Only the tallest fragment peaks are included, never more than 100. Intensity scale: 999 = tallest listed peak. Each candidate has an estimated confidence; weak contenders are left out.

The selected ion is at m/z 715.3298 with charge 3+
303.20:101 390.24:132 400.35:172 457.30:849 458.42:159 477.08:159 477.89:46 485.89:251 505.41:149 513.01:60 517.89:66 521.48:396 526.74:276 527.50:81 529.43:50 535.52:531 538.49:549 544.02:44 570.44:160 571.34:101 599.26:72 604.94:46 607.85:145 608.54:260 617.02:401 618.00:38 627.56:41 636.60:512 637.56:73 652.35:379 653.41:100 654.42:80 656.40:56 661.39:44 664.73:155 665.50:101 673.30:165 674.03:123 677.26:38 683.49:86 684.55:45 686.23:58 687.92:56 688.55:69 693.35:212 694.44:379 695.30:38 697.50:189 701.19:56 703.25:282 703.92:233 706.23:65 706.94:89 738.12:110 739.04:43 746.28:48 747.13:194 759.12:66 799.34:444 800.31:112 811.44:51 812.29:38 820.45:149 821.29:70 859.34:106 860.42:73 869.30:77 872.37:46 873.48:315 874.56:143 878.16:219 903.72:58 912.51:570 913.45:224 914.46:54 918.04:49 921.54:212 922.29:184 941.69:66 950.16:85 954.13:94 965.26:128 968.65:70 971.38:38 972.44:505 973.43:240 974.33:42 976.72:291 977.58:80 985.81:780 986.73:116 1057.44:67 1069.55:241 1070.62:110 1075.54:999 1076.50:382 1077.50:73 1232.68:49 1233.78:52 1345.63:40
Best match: SNGGKESVNPVYLM[Oxidation]M[Oxidation]DSGAR [firm, 99%]
Mods: oxidation on M14 and oxidation on M15
Elemental formula: C87H142N26O33S2
Calculated mass: 2142.9674 Da
Precursor error: +0.1 ppm
Explained intensity: 59%
Bonds covered: 13 of 19
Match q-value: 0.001
Precursor neutral mass: 2142.968 Da
Labelled peaks: 303.20: y(3) | 390.24: y(4) | 400.35: y(7)(2+) | 485.89: b(10)(2+) | 505.41: y(5) | 535.52: b(11)(2+) | 538.49: y(9)(2+) | 607.85: b(12)-18(2+) | 617.02: b(12)(2+) | 636.60: y(11)(2+) | 652.35: y(6) | 653.41: y(6) 13C | 673.30: b(13)(2+) | 693.35: y(12)(2+) | 738.12: b(14)-18(2+) | 747.13: b(14)(2+) | 799.34: y(7) | 800.31: y(7) 13C | 811.44: b(15)-18(2+) | 820.45: b(15)(2+) | 873.48: b(9) | 874.56: b(9) 13C | 878.16: b(16)(2+) | 912.51: y(8) | 913.45: y(8) 13C | 921.54: b(17)(2+) | 950.16: b(18)(2+) | 972.44: y(18)(2+) | 976.72: b(19)-18(2+) | 985.81: b(19)(2+) | 1057.44: y(9)-18 | 1069.55: b(11) | 1070.62: b(11) 13C | 1075.54: y(9) | 1076.50: y(9) 13C | 1232.68: b(12) | 1345.63: b(13)

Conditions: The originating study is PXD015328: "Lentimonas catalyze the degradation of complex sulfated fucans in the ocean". Cells harvested mid-exponential, washed, sonicated for soluble proteins; 15 µg separated by SDS-PAGE, lanes cut into ten slices, trypsin in-gel digestion; nanoACQUITY UPLC C18 reversed-phase coupled to LTQ-Orbitrap MS/MS. Sample details: organism: Lentimonas sp; material: cells; extract: soluble proteins, in-gel tryptic digest. The digest was prepared with trypsin. MS2 spectra: CID, acquired on LTQ Orbitrap. The fragment scans are low resolution (about ±0.5 m/z).